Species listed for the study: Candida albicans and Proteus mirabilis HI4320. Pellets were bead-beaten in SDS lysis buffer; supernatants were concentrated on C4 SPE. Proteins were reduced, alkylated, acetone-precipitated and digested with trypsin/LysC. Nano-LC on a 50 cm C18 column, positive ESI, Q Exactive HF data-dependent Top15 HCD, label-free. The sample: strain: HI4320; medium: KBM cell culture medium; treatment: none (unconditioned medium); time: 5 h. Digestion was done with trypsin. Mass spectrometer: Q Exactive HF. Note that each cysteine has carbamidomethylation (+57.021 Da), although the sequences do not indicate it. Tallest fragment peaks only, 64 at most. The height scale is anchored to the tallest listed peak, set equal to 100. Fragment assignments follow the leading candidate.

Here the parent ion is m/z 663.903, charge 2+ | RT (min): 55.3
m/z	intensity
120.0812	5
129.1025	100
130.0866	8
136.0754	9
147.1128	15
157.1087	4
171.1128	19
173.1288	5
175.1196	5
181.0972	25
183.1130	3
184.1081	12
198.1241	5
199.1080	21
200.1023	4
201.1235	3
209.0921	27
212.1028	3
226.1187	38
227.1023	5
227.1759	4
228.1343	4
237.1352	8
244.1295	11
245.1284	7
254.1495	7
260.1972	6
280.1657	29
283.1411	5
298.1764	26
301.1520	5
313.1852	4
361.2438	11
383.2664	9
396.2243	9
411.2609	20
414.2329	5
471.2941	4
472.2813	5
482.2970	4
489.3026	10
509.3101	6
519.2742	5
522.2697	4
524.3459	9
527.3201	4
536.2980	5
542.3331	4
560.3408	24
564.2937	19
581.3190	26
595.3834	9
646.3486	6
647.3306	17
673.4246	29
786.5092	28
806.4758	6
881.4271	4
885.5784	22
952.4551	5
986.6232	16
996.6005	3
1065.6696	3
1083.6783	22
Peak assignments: y1 = 147.1128, y2 = 260.1972, y3 = 361.2438, y4 = 489.3026, y5 = 560.3408, y6 = 673.4246, y7 = 786.5092, y8 = 885.5784, y9 = 986.6232, y10 = 1083.6783, b2 = 244.1295, y1-18 = 129.1025, y1-17 = 130.0866, y4-18 = 471.2941, y4-17 = 472.2813, y10-18 = 1065.6696, b2-18 = 226.1187, b2-17 = 227.1023, a3 = 313.1852, internal-PTV-18 = 280.1657, internal-AQT-18 = 283.1411, internal-PTV = 298.1764, internal-AQT = 301.1520, internal-PTVI = 411.2609, internal-LAQT = 414.2329, internal-PTVIL = 524.3459, internal-PTVILA = 595.3834
Possible peptides:
1. DKPTVILAQTIK 0.99
Mods: none
Chemical formula: C60H107N15O18
Theoretical neutral mass: 1325.7919 Da
Matched intensity: 60%
Cleavages seen: 10 of 11
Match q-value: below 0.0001
Taxon: Proteus mirabilis
Neutral mass: 1325.791 Da
Residues whose order the peaks leave open: D1-K2